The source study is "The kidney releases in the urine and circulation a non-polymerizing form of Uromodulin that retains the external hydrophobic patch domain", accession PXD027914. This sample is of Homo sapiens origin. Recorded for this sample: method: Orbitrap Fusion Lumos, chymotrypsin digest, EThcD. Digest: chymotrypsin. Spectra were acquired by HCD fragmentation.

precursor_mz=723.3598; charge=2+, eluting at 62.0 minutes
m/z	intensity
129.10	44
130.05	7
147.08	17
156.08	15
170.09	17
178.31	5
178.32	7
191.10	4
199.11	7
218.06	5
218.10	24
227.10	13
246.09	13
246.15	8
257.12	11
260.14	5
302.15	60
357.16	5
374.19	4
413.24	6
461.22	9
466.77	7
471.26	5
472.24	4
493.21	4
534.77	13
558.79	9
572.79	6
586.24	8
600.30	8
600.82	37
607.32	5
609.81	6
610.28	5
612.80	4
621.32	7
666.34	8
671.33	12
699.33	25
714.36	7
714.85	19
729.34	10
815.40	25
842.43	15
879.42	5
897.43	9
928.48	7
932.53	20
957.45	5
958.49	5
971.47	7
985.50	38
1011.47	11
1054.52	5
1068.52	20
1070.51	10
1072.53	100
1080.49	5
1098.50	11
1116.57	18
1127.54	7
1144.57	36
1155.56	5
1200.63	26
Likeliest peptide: NMKSGIGRNWPW (prob. 99%)
PTMs: none
Formula: C65H96N20O16S
Monoisotopic mass: 1444.7034 Da
Precursor mass error: +1.1 ppm
Share of listed intensity explained: 54%
Organism: Homo sapiens
Precursor neutral mass: 1444.705 Da
Order taken from the database: G7-N9
Ion assignments: 302.15 -> y2; 815.40 -> y6; 928.48 -> y7; 985.50 -> y8; 1072.53 -> y9; 1200.63 -> y10; 600.82 -> y10^2; 666.34 -> y11^2; 246.09 -> b2; 374.19 -> b3; 461.22 -> b4; 958.49 -> b9; 1144.57 -> b10; 572.79 -> b10^2; 621.32 -> b11^2; 1054.52 -> y9-H2O; 357.16 -> b3-NH3; 1127.54 -> b10-NH3; 612.80 -> b11-NH3^2; 218.10 -> a2; 1116.57 -> a10; 714.36 -> prec-H2O^2; 714.85 -> prec-NH3^2; 260.14 -> internal MK